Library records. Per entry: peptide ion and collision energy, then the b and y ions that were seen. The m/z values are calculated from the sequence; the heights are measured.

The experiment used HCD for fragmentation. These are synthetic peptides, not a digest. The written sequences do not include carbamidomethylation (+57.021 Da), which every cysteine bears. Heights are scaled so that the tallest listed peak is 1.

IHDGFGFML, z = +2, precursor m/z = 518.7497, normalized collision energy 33
132.102=0.44 y1,251.150=0.13 b2,263.142=0.24 y2,366.177=0.09 b3,423.199=0.03 b4,570.267=0.11 b5,627.289=0.43 b6,774.357=1.00 b7,
905.397=0.20 b8

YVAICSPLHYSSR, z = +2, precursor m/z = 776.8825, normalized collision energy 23
175.119=0.06 y1,263.139=0.25 b2,334.176=0.50 b3,349.183=0.12 y3,447.260=0.13 b4,512.246=0.19 y4,553.756=0.11 y9 2+,610.298=0.36 y10 2+,
645.817=1.00 y11 2+,646.311=0.37 b11 2+,649.305=0.08 y5,695.351=0.12 y12 2+,859.442=0.27 y7,946.474=0.39 y8,1041.519=0.06 b9,1106.505=0.74 y9,
1204.582=0.08 b10,1219.589=0.19 y10,1290.626=0.25 y11,1291.614=0.08 b11

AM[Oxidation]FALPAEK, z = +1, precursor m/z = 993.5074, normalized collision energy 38
147.113=0.09 y1,219.080=0.67 b2,276.155=0.27 y2,347.193=0.27 y3,366.148=0.91 b3,437.185=0.16 b4,444.245=1.00 y4,557.329=0.08 y5,
628.366=0.02 y6